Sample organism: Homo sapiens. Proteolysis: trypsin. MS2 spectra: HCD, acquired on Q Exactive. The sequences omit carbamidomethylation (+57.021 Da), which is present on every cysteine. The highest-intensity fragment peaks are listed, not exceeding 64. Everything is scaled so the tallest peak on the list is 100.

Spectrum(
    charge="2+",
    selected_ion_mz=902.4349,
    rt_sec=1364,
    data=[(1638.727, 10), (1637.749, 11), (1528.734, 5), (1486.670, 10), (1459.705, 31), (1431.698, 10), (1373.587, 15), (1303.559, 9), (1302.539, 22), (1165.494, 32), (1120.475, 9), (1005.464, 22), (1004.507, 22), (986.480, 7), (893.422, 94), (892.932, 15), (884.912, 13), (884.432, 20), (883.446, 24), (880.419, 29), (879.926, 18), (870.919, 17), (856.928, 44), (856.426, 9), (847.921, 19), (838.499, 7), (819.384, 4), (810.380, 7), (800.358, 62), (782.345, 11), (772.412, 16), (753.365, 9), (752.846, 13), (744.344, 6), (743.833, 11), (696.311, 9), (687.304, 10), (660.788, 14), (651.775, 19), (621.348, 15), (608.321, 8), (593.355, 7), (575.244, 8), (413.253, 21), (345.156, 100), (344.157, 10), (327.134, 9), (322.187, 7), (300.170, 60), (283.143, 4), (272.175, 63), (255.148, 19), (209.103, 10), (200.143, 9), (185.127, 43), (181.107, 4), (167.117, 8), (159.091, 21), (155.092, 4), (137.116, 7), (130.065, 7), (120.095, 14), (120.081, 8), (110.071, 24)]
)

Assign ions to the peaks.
[(185.127, "y1 +R[Label:13C(6)15N(4)]"), (345.156, "y2 +C"), (575.244, "y4 +TE"), (800.358, "y6 +PQ"), (660.788, "y10++"), (696.311, "y11++ +A"), (752.846, "y12++ +L"), (300.170, "b2 +WL"), (413.253, "b3 +L"), (621.348, "b5 +AH"), (1004.507, "b8 +CGR[Label:13C(6)15N(4)]"), (1459.705, "b12"), (810.380, "b13++ +C"), (167.117, "y1-H2O"), (782.345, "y6-H2O"), (1005.464, "y8-H2O"), (1165.494, "y9-H2O"), (1303.559, "y10-NH3"), (1373.587, "y11-H2O"), (687.304, "y11-H2O++"), (1486.670, "y12-H2O"), (744.344, "y12-NH3++"), (272.175, "a2"), (593.355, "a5"), (893.422, "parent-H2O++"), (181.107, "int. AH-CO"), (209.103, "int. AH"), (322.187, "int. LAH"), (110.071, "H immonium"), (159.091, "W immonium")]

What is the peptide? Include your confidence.
#1 WLLAHCGR[Label:13C(6)15N(4)]PQTECR[Label:13C(6)15N(4)]: 0.99